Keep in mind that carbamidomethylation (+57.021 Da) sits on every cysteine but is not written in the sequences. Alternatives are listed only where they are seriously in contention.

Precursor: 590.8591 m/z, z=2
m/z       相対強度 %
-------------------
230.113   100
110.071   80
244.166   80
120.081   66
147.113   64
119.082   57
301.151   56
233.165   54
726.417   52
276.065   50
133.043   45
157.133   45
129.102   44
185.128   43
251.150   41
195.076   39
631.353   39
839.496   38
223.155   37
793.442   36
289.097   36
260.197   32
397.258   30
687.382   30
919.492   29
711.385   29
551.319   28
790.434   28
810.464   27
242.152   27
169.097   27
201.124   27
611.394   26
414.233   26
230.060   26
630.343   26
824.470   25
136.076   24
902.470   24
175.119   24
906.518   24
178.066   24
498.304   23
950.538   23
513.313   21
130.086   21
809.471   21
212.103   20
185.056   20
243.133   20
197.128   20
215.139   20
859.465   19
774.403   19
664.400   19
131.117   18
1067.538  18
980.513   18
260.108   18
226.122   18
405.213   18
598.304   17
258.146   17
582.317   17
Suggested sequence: HLSM[+15.9949]LILLPK
Match confidence: confident
Elemental formula: C55H97N13O13S | Theoretical neutral mass: 1179.7050 Da | Precursor error: -1.1 ppm | Backbone bonds with an ion: 6 of 9 | Taxon: Bos taurus | Precursor neutral mass: 1179.704 Da | Order taken from the database: H1-L2, S3-L5
Fragment ions:
147.11,y1
244.17,y2
251.15,b2
598.30,b5
711.39,b6
824.47,b7
129.10,y1-H2O
130.09,y1-NH3
223.16,a2
110.07,immonium H
Apparently also in the isolation window: TQAIVCQQLDLTHLK [z=3] - b2 230.11, y2 260.20, b3 301.15, y3 397.26, b4 414.23, y4 498.30, y6 726.42, y7 839.50

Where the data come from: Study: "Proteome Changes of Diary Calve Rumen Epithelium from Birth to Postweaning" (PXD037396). This one is from Bos taurus. The peptides result from digestion with trypsin. The instrument in this experiment was Q Exactive HF; ions were fragmented by HCD.